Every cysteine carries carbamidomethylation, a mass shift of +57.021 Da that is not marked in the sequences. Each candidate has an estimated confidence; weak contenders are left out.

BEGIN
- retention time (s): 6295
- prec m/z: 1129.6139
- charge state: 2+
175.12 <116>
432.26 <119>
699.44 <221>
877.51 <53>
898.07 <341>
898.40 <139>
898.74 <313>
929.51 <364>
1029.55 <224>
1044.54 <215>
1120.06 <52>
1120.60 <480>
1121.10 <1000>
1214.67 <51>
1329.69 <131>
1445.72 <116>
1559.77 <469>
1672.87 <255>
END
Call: LSSGLKINSAKDDAAGLQISNR
Probability: 0.90
Theoretical neutral mass: 2257.2026 Da; Mass error: +4.7 ppm; Explained intensity: 73%; Cleavages seen: 6 of 21; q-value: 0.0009; Protein: Flagellin (fliC, Q88ES5); Taxon: Pseudomonas putida; Order taken from the database: L1-S2, S3-I7, S9-D12, A14-N21
Peak assignments: 1121.10 = precursor-NH3++, 1120.60 = precursor-H2O++, 1559.77 = y15, 929.51 = y9, 1029.55 = y20++, 699.44 = b7, 1044.54 = y10, 1329.69 = b13, 1445.72 = y14, 175.12 = y1, 1214.67 = b12

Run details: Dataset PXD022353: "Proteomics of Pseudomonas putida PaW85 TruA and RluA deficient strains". The sample under study is from Pseudomonas putida KT2440. The sample: strain: PaW85 (KT2440 isogenic); material: whole cells; genotype: wild type; medium: M9 glucose + casamino acids; time: mid-log phase. Proteins were proteolysed with trypsin. Instrument | LTQ Orbitrap XL.